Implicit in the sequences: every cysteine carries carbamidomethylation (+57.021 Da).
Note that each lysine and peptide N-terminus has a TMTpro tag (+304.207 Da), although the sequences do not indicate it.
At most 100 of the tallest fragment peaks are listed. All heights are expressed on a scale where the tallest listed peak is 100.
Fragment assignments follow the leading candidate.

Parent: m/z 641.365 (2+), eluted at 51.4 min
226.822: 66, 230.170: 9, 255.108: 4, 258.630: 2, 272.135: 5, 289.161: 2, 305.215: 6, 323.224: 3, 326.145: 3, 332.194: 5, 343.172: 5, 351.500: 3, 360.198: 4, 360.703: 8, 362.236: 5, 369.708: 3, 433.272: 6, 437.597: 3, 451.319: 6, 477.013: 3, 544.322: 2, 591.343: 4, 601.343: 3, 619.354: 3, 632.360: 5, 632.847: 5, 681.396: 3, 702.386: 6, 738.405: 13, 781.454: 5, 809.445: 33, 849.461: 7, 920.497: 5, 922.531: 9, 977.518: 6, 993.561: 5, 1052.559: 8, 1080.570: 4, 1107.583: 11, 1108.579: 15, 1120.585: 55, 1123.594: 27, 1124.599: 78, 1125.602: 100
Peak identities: y2 +NR (289.161) | y3 +A (360.198) | y5 +AI (544.322) | y6 +G (601.343) | y7 +T (702.386) | y8 +F (849.461) | y9 +A (920.497) | b1 +G (362.236) | b2 +A (433.272) | b4 +FT (681.396) | b5 +G (738.405) | b6 +A (809.445) | b7 +I (922.531) | b8 +A (993.561) | y2-NH3 (272.135) | y3-NH3 (343.172) | a6 (781.454) | parent-H2O²⁺ (632.360) | parent-NH3²⁺ (632.847) | cleaved tag (305.215)
Best match: GAFTGAIANR
Confidence: 99%
Alternatives: none close
Theoretical neutral mass: 1280.7162 Da
Backbone bonds with an ion: 8 of 9
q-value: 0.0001
Source protein: Response regulator of hydrogenase 3 activity (Sensor HydH) (hydG, Q6MHV3)
Organism: Bdellovibrio bacteriovorus
Order not fixed by the main ion series: N9-R10

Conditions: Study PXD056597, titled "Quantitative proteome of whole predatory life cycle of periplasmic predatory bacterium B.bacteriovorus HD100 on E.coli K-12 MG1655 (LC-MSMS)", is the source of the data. The sample was prepared from Bdellovibrio bacteriovorus HD100. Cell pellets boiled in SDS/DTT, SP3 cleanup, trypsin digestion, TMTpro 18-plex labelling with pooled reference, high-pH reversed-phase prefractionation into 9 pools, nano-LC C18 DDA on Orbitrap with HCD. Proteins were proteolysed with trypsin. Which instrument? Orbitrap Fusion Lumos.